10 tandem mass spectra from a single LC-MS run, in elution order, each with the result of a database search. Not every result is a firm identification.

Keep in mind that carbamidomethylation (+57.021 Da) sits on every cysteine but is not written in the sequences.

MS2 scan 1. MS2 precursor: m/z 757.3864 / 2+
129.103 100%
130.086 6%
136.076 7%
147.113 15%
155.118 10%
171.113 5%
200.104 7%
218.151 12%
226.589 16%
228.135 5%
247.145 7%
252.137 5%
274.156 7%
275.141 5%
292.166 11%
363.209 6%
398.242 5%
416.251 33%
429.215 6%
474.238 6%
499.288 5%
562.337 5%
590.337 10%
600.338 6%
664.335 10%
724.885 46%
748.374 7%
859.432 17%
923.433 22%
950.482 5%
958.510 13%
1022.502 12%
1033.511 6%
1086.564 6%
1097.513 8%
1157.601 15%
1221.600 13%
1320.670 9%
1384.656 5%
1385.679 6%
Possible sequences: {"KYAQVCVTM[Oxidation]PTAK at M+1": "99%"}
Theoretical neutral mass: 1511.7476 Da
Share of listed intensity explained: 85%
Cleavages seen: 9 of 12
Observed mass: 1512.758 Da (M+1 peak)
Fragment ions: 147.113: y1 | 218.151: y2 | 416.251: y4 | 664.335: y6 | 923.433: y8 | 1022.502: y9 | 1221.600: y11 | 1384.656: y12 | 292.166: b2 | 950.482: b8 | 1097.513: b9 | 129.103: y1-H2O | 130.086: y1-NH3 | 398.242: y4-H2O | 499.288: y5-CH4SO | 600.338: y6-CH4SO | 859.432: y8-CH4SO | 958.510: y9-CH4SO | 1086.564: y10-CH4SO | 1157.601: y11-CH4SO | 1320.670: y12-CH4SO | 274.156: b2-H2O | 275.141: b2-NH3 | 474.238: b4-NH3 | 1033.511: b9-CH4SO | 724.885: p-CH4SO++ | 748.374: p-NH3++ | 200.104: internal-AQ | 228.135: internal-QV | 136.076: immonium Y

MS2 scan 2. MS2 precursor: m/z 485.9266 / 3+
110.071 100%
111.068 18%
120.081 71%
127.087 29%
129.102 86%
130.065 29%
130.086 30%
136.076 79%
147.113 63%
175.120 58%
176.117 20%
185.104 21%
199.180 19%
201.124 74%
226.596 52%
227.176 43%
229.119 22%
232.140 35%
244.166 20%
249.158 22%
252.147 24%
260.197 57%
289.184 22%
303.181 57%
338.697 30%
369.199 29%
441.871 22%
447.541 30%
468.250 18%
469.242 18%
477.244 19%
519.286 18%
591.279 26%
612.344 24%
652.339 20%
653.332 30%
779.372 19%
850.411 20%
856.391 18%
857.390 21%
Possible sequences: {"RTLPHAMESVTGR at M+1": "70%"}
Observed mass: 1454.758 Da (M+1 peak)
Fragment ions: 175.120: y1 | 232.140: y2 | 519.286: y5 | 779.372: y7 | 850.411: y8 | 303.181: b5++ | 338.697: b6++ | 110.071: immonium H

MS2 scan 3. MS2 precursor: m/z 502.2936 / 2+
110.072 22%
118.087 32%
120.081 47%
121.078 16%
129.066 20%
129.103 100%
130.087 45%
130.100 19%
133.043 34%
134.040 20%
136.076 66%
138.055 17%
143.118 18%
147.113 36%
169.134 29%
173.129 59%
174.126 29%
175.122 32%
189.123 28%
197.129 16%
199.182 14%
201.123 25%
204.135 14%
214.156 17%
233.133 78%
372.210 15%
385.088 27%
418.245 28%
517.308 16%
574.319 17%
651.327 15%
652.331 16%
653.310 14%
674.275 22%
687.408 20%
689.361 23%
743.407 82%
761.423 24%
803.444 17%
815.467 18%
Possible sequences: {"KGSITSIQAV": "85%"}
Theoretical neutral mass: 1002.5710 Da
Share of listed intensity explained: 11%
Cleavages seen: 5 of 9
Protein: ATP synthase subunit beta, chloroplastic (atpB, P19366)
Protein positions: 318-327
Observed mass: 1002.573 Da
Termini: one end was not made by the enzyme
Fragment ions: 118.087: y1 | 189.123: y2 | 517.308: y5 | 574.319: b6 | 687.408: b7 | 815.467: b8

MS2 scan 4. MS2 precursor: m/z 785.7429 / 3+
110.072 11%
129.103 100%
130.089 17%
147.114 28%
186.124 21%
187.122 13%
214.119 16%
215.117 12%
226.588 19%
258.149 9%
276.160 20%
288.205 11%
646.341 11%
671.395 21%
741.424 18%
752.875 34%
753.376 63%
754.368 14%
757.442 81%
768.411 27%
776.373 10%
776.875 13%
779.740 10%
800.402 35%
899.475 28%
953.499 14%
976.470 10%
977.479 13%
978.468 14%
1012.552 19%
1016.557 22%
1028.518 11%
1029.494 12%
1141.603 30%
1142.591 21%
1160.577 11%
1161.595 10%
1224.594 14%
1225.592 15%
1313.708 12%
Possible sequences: {"KGPAHFGYGSGTLQGHLLAGEEK at M+1": "60%"}
Observed mass: 2354.207 Da (M+1 peak)
Fragment ions: 147.114: y1 | 276.160: y2 | 646.341: y6 | 953.499: y9 | 186.124: b2 | 129.103: y1-H2O | 130.089: y1-NH3 | 258.149: y2-H2O | 741.424: y7-H2O | 779.740: p-NH3+++ | 110.072: immonium H

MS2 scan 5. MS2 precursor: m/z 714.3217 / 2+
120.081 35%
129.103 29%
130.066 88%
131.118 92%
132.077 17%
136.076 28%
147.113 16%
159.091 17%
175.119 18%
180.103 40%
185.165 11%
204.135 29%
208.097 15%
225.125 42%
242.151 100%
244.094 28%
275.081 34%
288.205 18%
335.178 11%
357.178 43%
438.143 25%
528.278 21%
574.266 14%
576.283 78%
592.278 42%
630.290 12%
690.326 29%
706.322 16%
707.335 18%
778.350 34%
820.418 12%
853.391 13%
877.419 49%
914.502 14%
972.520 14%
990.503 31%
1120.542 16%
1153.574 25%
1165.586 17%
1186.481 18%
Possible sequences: {"NCYIVTD[Dehydrated]GFSGGR": "25%", "NCYIVT[Dehydrated]DGFSGGR": "5%"}
Localization is not certain.
Observed mass: 1426.629 Da
Fragment ions under the best match: 175.119: y1 | 778.350: y8 | 877.419: y9 | 990.503: y10 | 1153.574: y11 | 275.081: b2 | 438.143: b3 | 120.081: immonium F | 136.076: immonium Y

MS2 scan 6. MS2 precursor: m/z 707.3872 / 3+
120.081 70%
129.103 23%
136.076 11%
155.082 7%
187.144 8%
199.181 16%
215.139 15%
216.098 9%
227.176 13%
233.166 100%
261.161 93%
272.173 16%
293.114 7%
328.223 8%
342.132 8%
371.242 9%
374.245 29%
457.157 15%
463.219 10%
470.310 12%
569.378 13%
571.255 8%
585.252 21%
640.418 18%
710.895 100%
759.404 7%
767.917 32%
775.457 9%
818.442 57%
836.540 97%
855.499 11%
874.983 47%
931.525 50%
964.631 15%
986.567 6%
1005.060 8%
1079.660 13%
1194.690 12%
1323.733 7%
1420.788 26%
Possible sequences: {"PGGPFDPLGLAKDPEQGALLK": "60%"}
Observed mass: 2119.140 Da
Fragment ions: 187.144: y3++ | 855.499: y8 | 775.457: y15++ | 155.082: b2 | 571.255: b6 | 129.103: y1-H2O | 120.081: immonium F

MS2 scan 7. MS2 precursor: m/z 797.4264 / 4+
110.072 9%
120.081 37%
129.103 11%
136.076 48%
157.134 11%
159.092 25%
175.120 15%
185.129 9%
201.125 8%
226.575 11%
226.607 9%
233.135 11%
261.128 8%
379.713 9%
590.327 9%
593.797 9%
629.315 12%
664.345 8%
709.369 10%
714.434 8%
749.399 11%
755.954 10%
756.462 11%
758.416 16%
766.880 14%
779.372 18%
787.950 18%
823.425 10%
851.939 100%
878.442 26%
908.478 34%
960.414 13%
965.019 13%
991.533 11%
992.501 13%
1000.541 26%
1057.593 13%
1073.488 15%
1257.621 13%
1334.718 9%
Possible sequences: {"SIRETFKDFPPSSLPLIDALLSIEPEDR at M+1": "35%"}
Observed mass: 3185.676 Da (M+1 peak)
Fragment ions: 175.120: y1 | 1257.621: y11 | 629.315: y11++ | 201.125: b2 | 851.939: b15++ | 908.478: b16++ | 965.019: b17++ | 120.081: immonium F

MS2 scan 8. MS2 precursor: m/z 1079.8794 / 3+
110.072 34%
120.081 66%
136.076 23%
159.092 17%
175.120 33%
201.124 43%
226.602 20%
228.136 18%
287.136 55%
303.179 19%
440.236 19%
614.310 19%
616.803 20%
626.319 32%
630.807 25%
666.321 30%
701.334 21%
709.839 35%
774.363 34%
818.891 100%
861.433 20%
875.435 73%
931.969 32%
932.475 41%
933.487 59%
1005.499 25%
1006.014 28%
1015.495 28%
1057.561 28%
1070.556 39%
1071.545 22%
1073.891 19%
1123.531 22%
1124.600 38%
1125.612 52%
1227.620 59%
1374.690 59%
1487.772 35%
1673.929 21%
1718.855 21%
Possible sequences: {"SSPRGWFTFGHASFALLFFFGHIWHGAR at M+1": "90%"}
Theoretical neutral mass: 3235.6045 Da
Share of listed intensity explained: 66%
Cleavages seen: 13 of 27
Protein: Photosystem II CP47 reaction center protein (psbB, P56777)
Protein positions: 445-472
Observed mass: 3236.616 Da (M+1 peak)
Fragment ions: 175.120: y1 | 303.179: y3 | 440.236: y4 | 626.319: y5 | 933.487: y8 | 1227.620: y10 | 614.310: y10++ | 1374.690: y11 | 1487.772: y12 | 1057.561: y18++ | 1123.531: b10 | 630.807: b11++ | 666.321: b12++ | 709.839: b13++ | 818.891: b15++ | 875.435: b16++ | 931.969: b17++ | 1005.499: b18++ | 701.334: b13-NH3++ | 774.363: b14-H2O++ | 110.072: immonium H | 120.081: immonium F | 159.092: immonium W | 932.475: b17++ isotope

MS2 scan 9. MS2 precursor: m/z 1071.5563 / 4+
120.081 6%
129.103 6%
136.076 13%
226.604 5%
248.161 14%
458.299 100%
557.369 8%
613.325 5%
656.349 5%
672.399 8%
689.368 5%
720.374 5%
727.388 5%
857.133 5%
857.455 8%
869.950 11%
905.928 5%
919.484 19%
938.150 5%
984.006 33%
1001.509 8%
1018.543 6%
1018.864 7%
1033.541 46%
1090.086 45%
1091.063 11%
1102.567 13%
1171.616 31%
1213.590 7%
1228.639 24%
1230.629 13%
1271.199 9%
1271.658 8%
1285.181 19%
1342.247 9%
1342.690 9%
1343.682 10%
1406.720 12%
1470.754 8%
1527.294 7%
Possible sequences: {"RAQEAVVN[Ammonia-loss]GRPFSETLVEVLYNINEQLQTDDVDVPLTK": "25%", "RAQ[Ammonia-loss]EAVVNGRPFSETLVEVLYNINEQLQTDDVDVPLTK": "15%"}
Localization is not certain.
Observed mass: 4282.196 Da
Fragment ions under the best match: 248.161: y2 | 458.299: y4 | 557.369: y5 | 672.399: y6 | 1001.509: y9 | 1102.567: y10 | 1230.629: y11 | 869.950: b16++ | 919.484: b17++ | 613.325: b17+++ | 984.006: b18++ | 1033.541: b19++ | 689.368: b19+++ | 1090.086: b20++ | 1171.616: b21++ | 1228.639: b22++ | 1285.181: b23++ | 1406.720: b25++ | 938.150: b25+++ | 1470.754: b26++ | 1527.294: b27++ | 1018.543: b27+++ | 129.103: y1-H2O | 1213.590: y11-NH3 | 727.388: y13-H2O++ | 120.081: immonium F | 136.076: immonium Y

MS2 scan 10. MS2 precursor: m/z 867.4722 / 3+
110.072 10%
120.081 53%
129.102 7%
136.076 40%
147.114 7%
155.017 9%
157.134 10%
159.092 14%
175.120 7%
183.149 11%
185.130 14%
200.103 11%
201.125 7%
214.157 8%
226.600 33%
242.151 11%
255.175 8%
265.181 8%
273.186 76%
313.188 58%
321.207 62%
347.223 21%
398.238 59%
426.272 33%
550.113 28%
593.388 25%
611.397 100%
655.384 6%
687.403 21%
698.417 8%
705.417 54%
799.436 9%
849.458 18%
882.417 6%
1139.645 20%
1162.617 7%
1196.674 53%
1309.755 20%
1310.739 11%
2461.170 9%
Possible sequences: {"QAIIGKVN[Deamidated]KVADALAQQLEDAM[Oxidation]QK at M+1": "50%", "QAIIGKVNKVADALAQQLEDAM[Oxidation]QK at M+2": "5%"}
Either deamidation, or the instrument picked a heavier isotope.
Observed mass: 2599.395 Da (M+1 peak)
Fragment ions under the best match: 147.114: y1 | 200.103: b2 | 313.188: b3 | 426.272: b4 | 611.397: b6 | 1309.755: b13 | 655.384: b13++ | 129.102: y1-H2O | 593.388: b6-H2O | 347.223: b7-NH3++

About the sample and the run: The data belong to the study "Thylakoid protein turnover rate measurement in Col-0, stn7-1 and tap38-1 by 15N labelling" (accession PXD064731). The sample was obtained from Arabidopsis thaliana. Sample conditions: strain: Col-0; genotype: wild type; treatment: 15N metabolic labelling. Protein digestion was performed with trypsin. Measured on Orbitrap Exploris 240 (HCD).